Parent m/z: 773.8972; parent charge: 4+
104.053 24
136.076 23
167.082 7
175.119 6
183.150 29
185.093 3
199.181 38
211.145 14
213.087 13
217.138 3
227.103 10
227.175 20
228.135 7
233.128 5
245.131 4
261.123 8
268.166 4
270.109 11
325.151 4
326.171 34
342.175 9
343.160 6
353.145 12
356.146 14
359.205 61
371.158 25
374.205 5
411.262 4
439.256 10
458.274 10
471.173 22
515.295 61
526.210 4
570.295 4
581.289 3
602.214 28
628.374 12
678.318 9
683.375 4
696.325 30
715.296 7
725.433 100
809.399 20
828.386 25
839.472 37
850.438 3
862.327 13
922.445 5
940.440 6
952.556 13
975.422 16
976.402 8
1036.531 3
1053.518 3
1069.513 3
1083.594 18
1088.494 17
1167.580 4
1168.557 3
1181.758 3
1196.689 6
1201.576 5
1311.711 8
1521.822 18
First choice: ILPEEDMPYLPDGTPIDIMLNPLGVPSR
Estimated probability: 0.99
Modified residues: none | Molecular formula: C139H222N32O43S2 | Error: -0.4 ppm | Backbone bonds with an ion: 16 of 27 | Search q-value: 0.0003 | Protein's organism: Bacillus subtilis | Neutral mass: 3091.560 Da | Order taken from the database: P3-M7, P8-Y9, P11-T14, P15-I16, P26-S27
Marked peaks: imm. M = 104.053; imm. Y = 136.076; internal PS-H2O = 167.082; y1 = 175.119; internal LP-CO = 183.150; internal PS = 185.093; a2 = 199.181; internal LP = 211.145; internal PD = 213.087; internal IM-CO = 217.138; internal PE = 227.103; b2 = 227.175; internal LN = 228.135; internal PY-CO = 233.128; internal IM = 245.131; internal PY = 261.123; internal PLG = 268.166; internal PDG = 270.109; internal LPD = 326.171; y3-NH3 = 342.175; internal PEE = 356.146; y3 = 359.205; internal PDGT = 371.158; internal PYL = 374.205; internal PIDI = 439.256; y4 = 458.274; internal PEED = 471.173; y5 = 515.295; internal PIDIM = 570.295; internal PDGTPI = 581.289; internal PEEDM = 602.214; y6 = 628.374; internal PIDIML = 683.375; y7 = 725.433; b7 = 828.386; y8 = 839.472; y9 = 952.556; y10 = 1083.594; b9 = 1088.494; y11 = 1196.689; b10 = 1201.576; y12 = 1311.711; y14 = 1521.822

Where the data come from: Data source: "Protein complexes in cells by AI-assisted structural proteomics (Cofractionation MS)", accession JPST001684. The sample originates from Bacillus subtilis subsp. subtilis str. 168. The sample: strain: 168. Cleaved with trypsin. Data were collected on Q Exactive.